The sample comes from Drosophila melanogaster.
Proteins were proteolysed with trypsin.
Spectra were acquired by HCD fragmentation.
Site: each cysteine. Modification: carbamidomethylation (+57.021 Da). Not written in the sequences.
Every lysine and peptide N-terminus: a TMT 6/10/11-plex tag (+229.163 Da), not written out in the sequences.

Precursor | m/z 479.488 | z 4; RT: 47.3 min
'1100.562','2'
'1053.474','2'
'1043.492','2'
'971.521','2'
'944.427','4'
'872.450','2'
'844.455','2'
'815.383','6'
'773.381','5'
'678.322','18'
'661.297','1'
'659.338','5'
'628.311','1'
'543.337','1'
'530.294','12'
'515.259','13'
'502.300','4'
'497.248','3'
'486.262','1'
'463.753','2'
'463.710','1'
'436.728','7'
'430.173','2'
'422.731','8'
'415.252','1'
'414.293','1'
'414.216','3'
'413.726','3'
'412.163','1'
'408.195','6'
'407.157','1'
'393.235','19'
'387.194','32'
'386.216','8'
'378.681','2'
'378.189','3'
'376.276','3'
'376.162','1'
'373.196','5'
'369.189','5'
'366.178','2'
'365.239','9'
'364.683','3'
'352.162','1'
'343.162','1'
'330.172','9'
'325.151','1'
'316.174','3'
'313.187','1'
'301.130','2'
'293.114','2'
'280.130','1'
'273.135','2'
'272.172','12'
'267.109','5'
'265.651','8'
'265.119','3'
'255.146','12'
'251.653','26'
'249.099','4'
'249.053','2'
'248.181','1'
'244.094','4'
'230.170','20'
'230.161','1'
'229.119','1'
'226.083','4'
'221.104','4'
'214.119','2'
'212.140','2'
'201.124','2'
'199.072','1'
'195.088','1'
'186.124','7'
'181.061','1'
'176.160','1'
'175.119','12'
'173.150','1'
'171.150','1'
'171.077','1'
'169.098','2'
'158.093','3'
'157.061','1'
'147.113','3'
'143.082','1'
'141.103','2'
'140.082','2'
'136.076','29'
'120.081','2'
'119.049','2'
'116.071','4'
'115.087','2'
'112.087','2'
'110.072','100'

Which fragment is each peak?
mz,ion
110.07,imm H
112.09,imm R-NH3
136.08,imm Y
158.09,y1-NH3
175.12,y1
186.12,internal-NV-CO
201.12,internal-VE-CO
214.12,internal-NV
226.08,internal-EN-H2O
229.12,internal-VE
230.17,intact tag
244.09,internal-EN
249.10,internal-HE-H2O
255.15,y2-NH3
265.12,internal-YE-CO
265.65,b2 2+
267.11,internal-HE
272.17,y2
273.14,internal-HY-CO
293.11,internal-YE
301.13,internal-HY
313.19,internal-NVV
325.15,internal-ENV-H2O
330.17,b3 2+
343.16,internal-ENV
365.24,a1
366.18,internal-VEH
369.19,y3-NH3
378.19,b4-H2O 2+
378.68,b4-NH3 2+
386.22,y3
387.19,b4 2+
393.24,b1
407.16,internal-YEN
408.20,y6 2+
412.16,internal-EHY-H2O
430.17,internal-EHY
436.73,b5 2+
463.71,y7-H2O 2+
486.26,b6 2+
497.25,y4-H2O
502.30,a2
515.26,y4
530.29,b2
659.34,b3
661.30,y5-NH3
678.32,y5
773.38,b4
815.38,y6
844.46,a5
872.45,b5
944.43,y7
971.52,b6
1043.49,y8
1100.56,b7

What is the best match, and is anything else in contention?
1) YHENVVEHYENPR - firm, 99%

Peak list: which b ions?
b1, b2, b3, b4, b5, b6 and b7.

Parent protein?
Iron-sulfur cluster assembly enzyme IscU (IscU, Q9VHK6), residues 26 to 38.